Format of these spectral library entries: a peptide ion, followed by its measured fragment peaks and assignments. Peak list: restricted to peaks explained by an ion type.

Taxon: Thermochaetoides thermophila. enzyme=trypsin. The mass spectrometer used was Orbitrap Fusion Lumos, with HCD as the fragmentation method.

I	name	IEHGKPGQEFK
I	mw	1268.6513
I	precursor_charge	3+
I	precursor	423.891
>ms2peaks
(186.1231, 17) = int GK
(195.0872, 33) = int HG
(215.1385, 63) = a2
(243.1332, 21) = b2
(249.0978, 26) = int EH-H2O
(267.1081, 26) = int EH
(276.1704, 6) = y2-H2O
(283.1393, 13) = int PGQ
(294.1807, 38) = y2
(323.1822, 16) = int HGK
(343.1815, 48) = y9 3+
(353.1816, 18) = y6 2+
(380.1927, 35) = b3
(386.1954, 7) = y10 3+
(405.2122, 8) = y3-H2O
(412.1827, 18) = int PGQE
(445.7398, 8) = y8 2+
(505.2656, 6) = y9-H2O 2+
(505.7599, 7) = y9-NH3 2+
(514.2690, 62) = y9 2+
(559.2496, 8) = int PGQEF
(569.7848, 15) = y10-H2O 2+
(578.7899, 18) = y10 2+
(608.3026, 17) = y5
(705.3557, 100) = y6
(833.4500, 12) = y7
(890.4721, 39) = y8
Assignment confidence: 99%